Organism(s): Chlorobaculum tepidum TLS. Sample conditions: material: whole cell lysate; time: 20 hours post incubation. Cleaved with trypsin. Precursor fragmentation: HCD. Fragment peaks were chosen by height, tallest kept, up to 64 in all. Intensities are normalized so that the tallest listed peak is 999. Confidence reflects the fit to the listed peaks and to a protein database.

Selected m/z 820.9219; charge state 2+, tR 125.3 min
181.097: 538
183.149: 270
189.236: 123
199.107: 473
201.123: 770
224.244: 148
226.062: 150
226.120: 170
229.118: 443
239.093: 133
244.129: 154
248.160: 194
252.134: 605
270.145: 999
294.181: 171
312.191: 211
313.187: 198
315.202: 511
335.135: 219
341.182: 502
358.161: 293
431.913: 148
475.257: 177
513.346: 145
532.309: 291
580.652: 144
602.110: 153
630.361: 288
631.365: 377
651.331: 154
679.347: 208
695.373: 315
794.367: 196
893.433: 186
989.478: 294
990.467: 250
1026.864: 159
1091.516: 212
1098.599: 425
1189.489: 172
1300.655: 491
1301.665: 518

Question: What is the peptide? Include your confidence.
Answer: PTAAPLTYMYGNITK 0.99

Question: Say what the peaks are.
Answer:
181.097 → b2-H2O
199.107 → b2
226.120 → TAA-H2O internal
244.129 → TAA internal
248.160 → y2
252.134 → b3-H2O
270.145 → b3
294.181 → PLT-H2O internal
312.191 → PLT internal
313.187 → a4
335.135 → YGN internal
341.182 → b4
475.257 → PLTY internal
532.309 → y5
695.373 → y6
989.478 → y8
1091.516 → b10-H2O
1300.655 → y11
1301.665 → y11 iso1

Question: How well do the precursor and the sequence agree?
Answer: The error is +0.8 ppm, given a calculated m/z of 820.9213.

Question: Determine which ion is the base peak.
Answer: Ion b3 is the peak at m/z 270.145: the first 3 residues (PTA), charge 1+.

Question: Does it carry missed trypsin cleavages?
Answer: No site was missed.

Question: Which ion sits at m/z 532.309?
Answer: The peak at m/z 532.309 is assigned to y5, which represents the last 5 residues (GNITK), charge 1+.